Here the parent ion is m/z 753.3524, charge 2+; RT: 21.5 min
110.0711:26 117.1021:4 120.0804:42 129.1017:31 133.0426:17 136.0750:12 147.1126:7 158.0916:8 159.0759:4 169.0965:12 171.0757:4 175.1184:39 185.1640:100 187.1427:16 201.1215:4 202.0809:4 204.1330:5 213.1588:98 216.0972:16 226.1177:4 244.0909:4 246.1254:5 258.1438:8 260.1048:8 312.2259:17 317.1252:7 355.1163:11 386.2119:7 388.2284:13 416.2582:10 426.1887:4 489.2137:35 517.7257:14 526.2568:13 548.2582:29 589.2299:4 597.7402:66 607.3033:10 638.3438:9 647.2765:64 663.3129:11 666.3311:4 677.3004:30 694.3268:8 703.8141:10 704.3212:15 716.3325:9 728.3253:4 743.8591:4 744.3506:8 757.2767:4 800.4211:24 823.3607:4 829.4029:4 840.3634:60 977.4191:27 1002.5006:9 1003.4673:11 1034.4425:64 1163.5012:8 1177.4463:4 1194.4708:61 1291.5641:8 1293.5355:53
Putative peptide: TLQC[+57.0215]SSLSNEPNR
Confidence in the match: probable
Close rivals: n/a
PTMs: carbamidomethylation on C4 | Formula: C59H100N20O24S | Calculated monoisotopic mass: 1504.6940 Da | From protein: carbonic anhydrase (PHATRDRAFT_42574, B7FNT2) | Protein positions: 424-436 | Species: Phaeodactylum tricornutum | Order not shown by the fragments: T1-L2, S8-E10, P11-N12
Matched peaks: 175.1184: y1; 386.2119: y3; 716.3325: y6; 829.4029: y7; 1003.4673: y9; 1163.5012: y10; 1291.5641: y11; 677.3004: b6; 158.0916: y1-NH3; 694.3268: y12-NH3++; 187.1427: a2; 744.3506: precursor-H2O++; 133.0426: imm. C(cam)

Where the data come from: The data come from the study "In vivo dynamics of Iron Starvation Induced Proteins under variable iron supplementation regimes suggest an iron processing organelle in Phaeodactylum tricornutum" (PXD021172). The biological source of the sample is Phaeodactylum tricornutum. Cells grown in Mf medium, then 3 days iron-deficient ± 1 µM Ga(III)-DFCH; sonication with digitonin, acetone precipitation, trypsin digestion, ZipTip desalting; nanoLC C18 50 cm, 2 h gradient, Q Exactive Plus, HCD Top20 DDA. Experimental condition: material: cells. Digestion of the proteins employed trypsin. Spectrometer: Q Exactive Plus.